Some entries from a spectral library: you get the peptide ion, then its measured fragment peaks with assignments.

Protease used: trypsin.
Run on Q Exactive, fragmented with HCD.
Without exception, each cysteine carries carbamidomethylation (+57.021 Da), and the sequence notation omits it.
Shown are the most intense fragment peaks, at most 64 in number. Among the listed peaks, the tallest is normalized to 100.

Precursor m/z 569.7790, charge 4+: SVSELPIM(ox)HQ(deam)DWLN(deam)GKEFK
* mz:183.150 int:32.9
* mz:186.124 int:8.3
* mz:187.108 int:34.6 b2
* mz:189.072 int:5.2
* mz:189.088 int:69.8
* mz:197.128 int:4.6
* mz:211.144 int:16.5
* mz:215.141 int:7.0
* mz:217.082 int:100.0
* mz:221.103 int:9.4
* mz:249.099 int:5.7
* mz:267.110 int:6.3
* mz:276.170 int:6.0 y2-H2O
* mz:283.143 int:6.3
* mz:285.103 int:6.2
* mz:294.181 int:39.1 y2
* mz:301.152 int:6.6 int N(deam)GK
* mz:315.167 int:6.5 int GKE
* mz:350.146 int:4.7
* mz:358.181 int:23.1 int PIM(ox)
* mz:370.159 int:5.8
* mz:382.136 int:8.0 int HQ(deam)D
* mz:405.215 int:21.2 y3-H2O
* mz:412.185 int:8.4
* mz:423.224 int:9.6 y3
* mz:430.191 int:17.4 int N(deam)GKE
* mz:462.237 int:5.6 int GKEF
* mz:465.175 int:7.6
* mz:551.319 int:6.8 y4
* mz:560.282 int:6.6 y9-H2O²⁺
* mz:577.265 int:8.5
* mz:590.336 int:4.7 y5-H2O
* mz:608.340 int:41.2 y5
* mz:624.283 int:8.3 int PIM(ox)HQ(deam)
* mz:651.248 int:4.7
* mz:675.313 int:9.2
* mz:702.339 int:12.5 y11²⁺
* mz:702.832 int:8.4
* mz:705.357 int:5.1 y6-H2O
* mz:706.352 int:6.2
* mz:723.369 int:44.0 y6
* mz:739.309 int:21.2 int PIM(ox)HQ(deam)D
* mz:743.854 int:8.2 y12-CH4SO²⁺
* mz:775.860 int:6.5 y12²⁺
* mz:776.375 int:6.4
* mz:796.324 int:7.7
* mz:836.453 int:16.3 y7
* mz:848.922 int:10.2 y14-CH4SO²⁺
* mz:861.389 int:10.1
* mz:877.421 int:5.7
* mz:880.922 int:8.4 y14²⁺
* mz:925.383 int:8.1
* mz:926.402 int:5.3
* mz:937.970 int:5.2
* mz:973.436 int:5.1
* mz:1022.545 int:14.2 y8
* mz:1038.479 int:6.7
* mz:1089.513 int:6.5
* mz:1137.544 int:14.3 y9
* mz:1266.601 int:14.8 y10
* mz:1267.622 int:6.2
* mz:1403.657 int:11.6 y11
* mz:1486.703 int:5.0 y12-CH4SO
* mz:1487.691 int:5.8
Chance of being right: 95%